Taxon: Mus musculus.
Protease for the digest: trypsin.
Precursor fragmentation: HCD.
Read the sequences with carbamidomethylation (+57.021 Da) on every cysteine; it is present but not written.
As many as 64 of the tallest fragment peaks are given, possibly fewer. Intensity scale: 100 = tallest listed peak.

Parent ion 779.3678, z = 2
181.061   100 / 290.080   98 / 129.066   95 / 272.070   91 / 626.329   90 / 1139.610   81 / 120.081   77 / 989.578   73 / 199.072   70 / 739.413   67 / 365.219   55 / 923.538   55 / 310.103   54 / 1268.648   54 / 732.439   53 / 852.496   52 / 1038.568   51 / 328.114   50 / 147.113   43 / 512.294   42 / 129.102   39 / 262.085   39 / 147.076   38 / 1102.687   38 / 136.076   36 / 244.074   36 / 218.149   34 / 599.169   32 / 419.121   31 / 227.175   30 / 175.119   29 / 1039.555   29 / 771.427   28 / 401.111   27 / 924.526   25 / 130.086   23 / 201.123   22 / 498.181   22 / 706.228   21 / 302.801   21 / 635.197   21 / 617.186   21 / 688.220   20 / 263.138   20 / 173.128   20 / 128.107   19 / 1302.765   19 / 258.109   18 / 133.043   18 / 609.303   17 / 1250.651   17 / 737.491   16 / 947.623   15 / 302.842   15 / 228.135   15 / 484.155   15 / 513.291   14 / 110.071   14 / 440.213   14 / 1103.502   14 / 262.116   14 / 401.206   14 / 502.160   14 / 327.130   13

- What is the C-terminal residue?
  Lysine, symbol K.

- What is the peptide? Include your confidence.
  [Acetyl]-SCETDALINFFAK - 0.85

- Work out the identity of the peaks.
  120.081 F immonium | 129.102 y1-18 | 130.086 y1-17 | 133.043 C(cam) immonium | 147.113 y1 | 201.123 y2-17 | 218.149 y2 | 227.175 internal LI | 228.135 internal IN | 262.085 a2 | 262.116 internal NF | 272.070 b2-18 | 290.080 b2 | 365.219 y3 | 401.111 b3-18 | 401.206 internal TDAL | 419.121 b3 | 502.160 b4-18 | 609.303 y5-17 | 617.186 b5-18 | 626.329 y5 | 635.197 b5 | 688.220 b6-18 | 706.228 b6 | 739.413 y6 | 852.496 y7 | 923.538 y8 | 1038.568 y9 | 1139.610 y10 | 1250.651 y11-18 | 1268.648 y11